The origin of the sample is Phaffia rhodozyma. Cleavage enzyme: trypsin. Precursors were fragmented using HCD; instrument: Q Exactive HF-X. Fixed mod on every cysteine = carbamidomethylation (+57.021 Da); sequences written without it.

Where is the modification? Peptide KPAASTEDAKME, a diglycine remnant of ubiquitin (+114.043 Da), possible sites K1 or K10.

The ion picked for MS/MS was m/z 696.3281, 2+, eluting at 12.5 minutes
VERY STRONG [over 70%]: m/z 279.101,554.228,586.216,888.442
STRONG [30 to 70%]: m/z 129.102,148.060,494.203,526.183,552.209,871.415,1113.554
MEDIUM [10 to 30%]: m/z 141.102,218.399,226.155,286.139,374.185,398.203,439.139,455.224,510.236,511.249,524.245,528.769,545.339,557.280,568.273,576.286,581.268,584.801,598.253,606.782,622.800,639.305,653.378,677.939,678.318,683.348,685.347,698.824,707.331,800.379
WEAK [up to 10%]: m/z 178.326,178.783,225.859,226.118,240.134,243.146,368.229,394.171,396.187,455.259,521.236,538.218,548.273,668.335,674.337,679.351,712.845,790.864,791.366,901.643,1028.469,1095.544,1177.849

Modification site K10, peptide KPAASTEDAK(+114.04)ME. Checked against b2 at 226.155, b8 at 800.379 and b9 at 871.415: K10 fits, no fit for K1.

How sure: 99%
Fragment assignments:
y1 148.060
b2 226.155
int(PAA) 240.134
y2 279.101
b4 368.229
b5 455.259
y3 521.236
b10-H2O++ 548.273
b10++ 557.280
b11++ 622.800
b7 685.347
b8 800.379
b9 871.415
b10-H2O 1095.544
b10 1113.554